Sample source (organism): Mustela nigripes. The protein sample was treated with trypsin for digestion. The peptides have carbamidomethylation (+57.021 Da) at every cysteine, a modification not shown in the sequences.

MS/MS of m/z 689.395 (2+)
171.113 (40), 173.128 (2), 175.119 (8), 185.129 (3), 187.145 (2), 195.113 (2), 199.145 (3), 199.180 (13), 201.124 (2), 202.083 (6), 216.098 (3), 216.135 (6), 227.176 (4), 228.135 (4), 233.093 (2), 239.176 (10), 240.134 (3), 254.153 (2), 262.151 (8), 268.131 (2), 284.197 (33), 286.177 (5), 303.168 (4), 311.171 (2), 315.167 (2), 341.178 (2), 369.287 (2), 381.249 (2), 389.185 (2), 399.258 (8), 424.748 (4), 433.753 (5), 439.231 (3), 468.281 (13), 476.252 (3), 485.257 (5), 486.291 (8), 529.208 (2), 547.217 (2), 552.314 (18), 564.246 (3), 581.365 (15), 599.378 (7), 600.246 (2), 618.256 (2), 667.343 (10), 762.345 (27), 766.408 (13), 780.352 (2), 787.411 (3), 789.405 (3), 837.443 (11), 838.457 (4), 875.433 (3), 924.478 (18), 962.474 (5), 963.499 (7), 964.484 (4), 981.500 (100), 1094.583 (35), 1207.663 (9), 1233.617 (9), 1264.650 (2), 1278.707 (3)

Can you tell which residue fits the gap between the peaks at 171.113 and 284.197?
The spacing comes out at 113.084. That corresponds to leucine or isoleucine (L/I), residue mass 113.084.

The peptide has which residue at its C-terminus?
It is arginine (R).

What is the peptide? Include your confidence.
1) VALIGSAVDLTYR, 90%

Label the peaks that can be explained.
ion	m/z
y1	175.119
y3	439.231
y4	552.314
y5	667.343
y6	766.408
y7	837.443
y8	924.478
y9	981.500
y10	1094.583
y11	1207.663
y12	1278.707
b2	171.113
b3	284.197
y9-H2O	963.499
internal AL	185.129
internal LI-CO	199.180
internal GSA	216.098
internal LI	227.176
internal GSAV	315.167